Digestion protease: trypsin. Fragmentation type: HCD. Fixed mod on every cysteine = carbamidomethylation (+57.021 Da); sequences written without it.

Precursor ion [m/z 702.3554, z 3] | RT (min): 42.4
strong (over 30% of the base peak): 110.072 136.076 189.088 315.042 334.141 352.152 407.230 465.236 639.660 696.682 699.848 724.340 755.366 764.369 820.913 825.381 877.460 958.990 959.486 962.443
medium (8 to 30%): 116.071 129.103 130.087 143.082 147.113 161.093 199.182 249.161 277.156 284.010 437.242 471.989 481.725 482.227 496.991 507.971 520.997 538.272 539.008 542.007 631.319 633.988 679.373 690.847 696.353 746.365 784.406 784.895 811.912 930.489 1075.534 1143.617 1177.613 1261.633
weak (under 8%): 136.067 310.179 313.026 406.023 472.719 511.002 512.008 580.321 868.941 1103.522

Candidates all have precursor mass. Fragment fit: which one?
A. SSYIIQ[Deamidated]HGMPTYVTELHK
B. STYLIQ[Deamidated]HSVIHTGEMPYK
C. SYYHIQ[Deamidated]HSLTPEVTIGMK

B = STYLIQ[Deamidated]HSVIHTGEMPYK. Counting the matched b and y ions gives 1 for A, 21 for B and 1 for C.

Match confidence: 0.99
Fragment ions: 136.076 -> Y immonium; 334.141 -> b3-H2O; 820.913 -> y14++; 825.381 -> y7; 407.230 -> y3; 959.486 -> y16++ M+1; 962.443 -> y8; 877.460 -> y15++; 699.848 -> y12++; 352.152 -> b3; 958.990 -> y16++; 110.072 -> H immonium; 639.660 -> y16+++; 755.366 -> y13-H2O++; 764.369 -> y13++; 696.682 -> precursor-NH3+++; 189.088 -> b2; 465.236 -> b4; 724.340 -> y6; 147.113 -> y1; 538.272 -> y4; 161.093 -> a2; 277.156 -> internal-YL; 1261.633 -> y11; 482.227 -> y8++ M+1; 1143.617 -> b10; 481.725 -> y8++; 690.847 -> y12-H2O++; 1075.534 -> y9; 249.161 -> internal-YL-CO; 129.103 -> y1-H2O; 631.319 -> y11++; 784.406 -> b14++; 811.912 -> y14-H2O++; 437.242 -> a4; 130.087 -> y1-NH3; 696.353 -> precursor-H2O+++; 310.179 -> y2; 472.719 -> y8-H2O++; 868.941 -> y15-NH3++